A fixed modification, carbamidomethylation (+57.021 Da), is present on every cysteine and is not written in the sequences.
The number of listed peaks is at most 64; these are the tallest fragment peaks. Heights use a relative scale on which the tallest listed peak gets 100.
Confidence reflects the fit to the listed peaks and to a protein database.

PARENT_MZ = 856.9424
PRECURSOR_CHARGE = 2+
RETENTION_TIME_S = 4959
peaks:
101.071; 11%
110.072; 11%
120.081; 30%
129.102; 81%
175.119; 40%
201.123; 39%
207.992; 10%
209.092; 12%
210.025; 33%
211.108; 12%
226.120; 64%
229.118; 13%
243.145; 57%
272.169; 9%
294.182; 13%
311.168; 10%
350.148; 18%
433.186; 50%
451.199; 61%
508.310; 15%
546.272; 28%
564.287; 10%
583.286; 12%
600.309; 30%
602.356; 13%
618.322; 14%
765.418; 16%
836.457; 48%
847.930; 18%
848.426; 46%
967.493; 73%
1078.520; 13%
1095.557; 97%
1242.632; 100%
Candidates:
- EVNKFQMAYSNLLR - 99%
Calculated monoisotopic mass: 1711.8716 Da | Precursor mass error: -0.8 ppm | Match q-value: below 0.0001 | Taxon: Homo sapiens | Precursor neutral mass: 1711.870 Da
Identified fragments: {"1242.63": "y10+", "1095.56": "y9+", "967.49": "y8+", "243.15": "NK internal", "836.46": "y7+", "848.43": "precursor-NH3++", "175.12": "y1+", "201.12": "a2+", "120.08": "imm. F", "600.31": "b5-H2O+", "847.93": "precursor-H2O++", "765.42": "y6+", "618.32": "b5+", "229.12": "b2+", "602.36": "y5+", "1078.52": "y9-NH3+", "211.11": "b2-H2O+", "101.07": "imm. Q"}

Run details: In terms of species, the sample is from Homo sapiens. Sample conditions: strain: U2OS; material: cells. The digesting enzyme was trypsin. Instrument | Q Exactive.